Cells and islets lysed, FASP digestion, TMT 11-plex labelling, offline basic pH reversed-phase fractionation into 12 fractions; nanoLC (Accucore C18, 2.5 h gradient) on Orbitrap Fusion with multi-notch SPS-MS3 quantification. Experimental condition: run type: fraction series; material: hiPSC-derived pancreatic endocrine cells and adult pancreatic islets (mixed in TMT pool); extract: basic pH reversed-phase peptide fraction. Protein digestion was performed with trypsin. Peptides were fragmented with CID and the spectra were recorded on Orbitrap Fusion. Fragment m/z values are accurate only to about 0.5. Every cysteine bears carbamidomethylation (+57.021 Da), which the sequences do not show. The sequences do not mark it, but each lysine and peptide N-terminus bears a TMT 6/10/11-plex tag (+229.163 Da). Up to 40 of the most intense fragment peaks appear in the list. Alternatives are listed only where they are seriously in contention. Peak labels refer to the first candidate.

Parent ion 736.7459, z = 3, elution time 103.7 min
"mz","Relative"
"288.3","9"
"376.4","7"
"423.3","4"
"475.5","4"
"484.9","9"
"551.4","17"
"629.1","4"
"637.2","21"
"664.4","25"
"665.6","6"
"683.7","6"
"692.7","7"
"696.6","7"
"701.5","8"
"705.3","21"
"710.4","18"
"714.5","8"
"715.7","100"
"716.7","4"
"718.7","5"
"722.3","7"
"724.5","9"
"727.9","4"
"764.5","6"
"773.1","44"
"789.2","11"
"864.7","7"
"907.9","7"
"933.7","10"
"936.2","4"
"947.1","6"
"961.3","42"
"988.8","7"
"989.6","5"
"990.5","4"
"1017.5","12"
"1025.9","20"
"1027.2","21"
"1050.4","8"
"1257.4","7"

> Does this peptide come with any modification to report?
No, none.

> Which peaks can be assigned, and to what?
288.3: y2, 789.2: y7, 724.5: y11 2+, 773.1: y12 2+, 551.4: b3, 664.4: b4, 637.2: b8 2+, 710.4: b9 2+, 961.3: b14 2+, 1017.5: b15 2+, 715.7: y11-H2O 2+, 701.5: b9-H2O 2+, 665.6: b4 13C

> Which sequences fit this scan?
#1 GTYIPPGKFPSGMEIR (firm)